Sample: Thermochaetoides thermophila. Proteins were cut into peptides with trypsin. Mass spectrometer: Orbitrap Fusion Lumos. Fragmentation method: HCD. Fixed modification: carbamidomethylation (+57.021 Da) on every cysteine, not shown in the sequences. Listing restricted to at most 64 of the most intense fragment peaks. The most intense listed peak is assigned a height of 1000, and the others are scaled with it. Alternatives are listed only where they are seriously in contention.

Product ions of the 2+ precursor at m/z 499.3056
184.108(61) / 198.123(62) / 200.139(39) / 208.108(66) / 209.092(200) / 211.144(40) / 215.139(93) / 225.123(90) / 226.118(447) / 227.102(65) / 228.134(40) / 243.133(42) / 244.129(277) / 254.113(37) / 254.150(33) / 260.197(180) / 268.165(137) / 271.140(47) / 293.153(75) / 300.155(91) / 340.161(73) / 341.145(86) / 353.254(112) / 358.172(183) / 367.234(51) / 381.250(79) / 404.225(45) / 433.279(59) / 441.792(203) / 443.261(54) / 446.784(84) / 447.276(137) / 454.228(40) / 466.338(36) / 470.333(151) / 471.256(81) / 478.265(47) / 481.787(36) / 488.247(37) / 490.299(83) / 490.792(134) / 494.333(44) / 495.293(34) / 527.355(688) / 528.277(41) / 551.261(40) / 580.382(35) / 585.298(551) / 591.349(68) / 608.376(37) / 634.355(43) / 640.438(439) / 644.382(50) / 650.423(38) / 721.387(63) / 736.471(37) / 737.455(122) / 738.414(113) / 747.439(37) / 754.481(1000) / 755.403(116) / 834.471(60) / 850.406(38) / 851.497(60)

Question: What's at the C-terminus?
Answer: Lysine, symbol K.

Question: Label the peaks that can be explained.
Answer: 260.197: y2 +IK, 470.333: y4 +PL, 527.355: y5 +G, 640.438: y6 +I, 754.481: y7 +N, 441.792: y8^2 +K, 244.129: b2 +DK, 358.172: b3 +N, 471.256: b4 +I, 528.277: b5 +G, 738.414: b7 +PL, 851.497: b8 +I, 737.455: y7-NH3, 433.279: y8-NH3^2, 226.118: b2-H2O, 227.102: b2-NH3, 340.161: b3-H2O, 341.145: b3-NH3, 454.228: b4-NH3, 721.387: b7-NH3, 834.471: b8-NH3, 443.261: a4, 490.299: prec-H2O^2, 490.792: prec-NH3^2, 200.139: internal NI-CO, 211.144: internal PL, 228.134: internal NI, 268.165: internal IGP, 381.250: internal IGPL

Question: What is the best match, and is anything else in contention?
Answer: DKNIGPLIK
P(correct): 99%
Other contenders: n/a

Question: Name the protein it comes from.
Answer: NADH-ubiquinone oxidoreductase 78 kDa subunit, mitochondrial (CTHT_0005960, G0RYA1, Chaetomium thermophilum), residues 174 to 182.

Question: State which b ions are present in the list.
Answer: b2, b3, b4, b5, b7 and b8.

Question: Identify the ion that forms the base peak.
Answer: m/z 754.481 is y7: the last 7 residues (NIGPLIK), charge 1+.